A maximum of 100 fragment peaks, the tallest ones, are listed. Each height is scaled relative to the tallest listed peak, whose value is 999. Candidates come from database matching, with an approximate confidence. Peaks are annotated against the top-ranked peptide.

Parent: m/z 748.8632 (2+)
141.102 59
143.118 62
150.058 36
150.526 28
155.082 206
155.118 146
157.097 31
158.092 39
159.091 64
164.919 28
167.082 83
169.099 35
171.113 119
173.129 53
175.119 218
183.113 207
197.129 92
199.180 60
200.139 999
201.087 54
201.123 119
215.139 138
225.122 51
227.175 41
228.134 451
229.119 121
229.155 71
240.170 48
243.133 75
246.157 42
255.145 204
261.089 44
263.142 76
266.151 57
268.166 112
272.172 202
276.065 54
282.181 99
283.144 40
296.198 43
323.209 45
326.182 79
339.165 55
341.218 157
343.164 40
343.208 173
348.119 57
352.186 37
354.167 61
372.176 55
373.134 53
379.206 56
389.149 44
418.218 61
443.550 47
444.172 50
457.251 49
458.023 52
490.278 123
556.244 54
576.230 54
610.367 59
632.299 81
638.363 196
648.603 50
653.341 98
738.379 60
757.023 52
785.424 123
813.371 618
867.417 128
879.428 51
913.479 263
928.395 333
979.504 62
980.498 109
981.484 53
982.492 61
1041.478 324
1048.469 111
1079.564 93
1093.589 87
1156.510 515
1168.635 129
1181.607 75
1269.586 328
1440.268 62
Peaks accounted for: y1+ +R 175.119, y2+ +P 272.172, y3+ +A 343.208, y4+ +F 490.278, y5+ +Y 653.341, y6+ +C(+57.02) 813.371, y7+ +D 928.395, y8+ +L 1041.478, y9+ +D 1156.510, y10+ +I 1269.586, b2+ +NL 228.134, b3+ +I 341.218, y1-NH3+ 158.092, y2-NH3+ 255.145, y3-NH3+ 326.182, b3-H2O+ 323.209, a2+ 200.139, internal AP-CO 141.102, internal AP 169.099, internal LI-CO 199.180, internal ID-CO 201.123, internal LI 227.175, internal ID 229.119, internal DC(+57.02) 276.065, internal LDC(+57.02) 389.149
Candidate: NLIDLDC(+57.02)YFAPR
Confidence: 0.99
PTMs: carbamidomethylation on C7
Molecular formula: C67H101N17O20S
Calculated monoisotopic mass: 1495.7129 Da
Mass error: -0.7 ppm
Matched intensity: 53%
Backbone bonds with an ion: 10 of 11
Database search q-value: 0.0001
Protein match: Nuclear cap-binding protein subunit 1 (MMYC01_205355, A0A175W1F6)
Measured neutral mass: 1495.712 Da
Residues whose order the peaks leave open: N1-L2

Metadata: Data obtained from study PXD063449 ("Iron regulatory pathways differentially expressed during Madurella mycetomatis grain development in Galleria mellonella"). organism=Madurella mycetomatis. Sample details: strain: MM55; material: mycelia; treatment: iron limitation; time: 7 days; medium: iron-deplete yeast nitrogen base with glucose and glutamine, pH 6.5; extract: SDS lysate, FASP tryptic digest. The proteins had been digested by trypsin. These are HCD spectra acquired on Q Exactive.